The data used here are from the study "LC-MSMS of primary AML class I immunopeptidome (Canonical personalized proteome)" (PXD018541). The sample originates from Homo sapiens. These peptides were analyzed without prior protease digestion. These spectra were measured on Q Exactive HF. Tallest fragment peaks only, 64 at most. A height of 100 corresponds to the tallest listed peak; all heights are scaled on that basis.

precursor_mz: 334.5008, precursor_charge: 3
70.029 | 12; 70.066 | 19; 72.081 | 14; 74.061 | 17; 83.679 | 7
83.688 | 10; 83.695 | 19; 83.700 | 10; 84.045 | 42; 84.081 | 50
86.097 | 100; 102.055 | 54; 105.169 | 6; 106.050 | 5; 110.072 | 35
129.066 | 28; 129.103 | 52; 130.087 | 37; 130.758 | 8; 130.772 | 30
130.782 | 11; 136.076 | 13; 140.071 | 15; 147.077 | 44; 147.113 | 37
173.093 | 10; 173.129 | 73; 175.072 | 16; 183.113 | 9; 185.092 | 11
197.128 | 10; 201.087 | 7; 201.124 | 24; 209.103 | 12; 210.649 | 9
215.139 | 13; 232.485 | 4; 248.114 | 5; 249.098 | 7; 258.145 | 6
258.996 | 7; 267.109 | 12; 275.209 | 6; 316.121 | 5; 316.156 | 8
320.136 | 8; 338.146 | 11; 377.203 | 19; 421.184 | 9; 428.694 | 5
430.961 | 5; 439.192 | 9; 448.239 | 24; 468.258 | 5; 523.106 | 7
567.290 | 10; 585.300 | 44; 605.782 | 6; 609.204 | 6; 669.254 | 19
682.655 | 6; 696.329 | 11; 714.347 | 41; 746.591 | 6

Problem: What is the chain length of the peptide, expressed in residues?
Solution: 9 amino acid residues.

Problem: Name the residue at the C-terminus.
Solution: K = lysine.

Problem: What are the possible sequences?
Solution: SSLEHATEK 0.99

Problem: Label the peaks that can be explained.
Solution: y1+ at 147.11; y1++ at 74.06; y3+ at 377.20; y4+ at 448.24; y5+ at 585.30; y6+ at 714.35; b2+ at 175.07; y1-H2O+ at 129.10; y1-NH3+ at 130.09; y2-H2O+ at 258.15; y5-H2O+ at 567.29; y6-H2O+ at 696.33; a2+ at 147.08; int EHA-H2O at 320.14; int EHA at 338.15; int EHAT at 439.19; Imm-E-H2O at 84.05; Imm-K-NH3 at 84.08; Imm-L/I at 86.10; Imm-E at 102.06; Imm-H at 110.07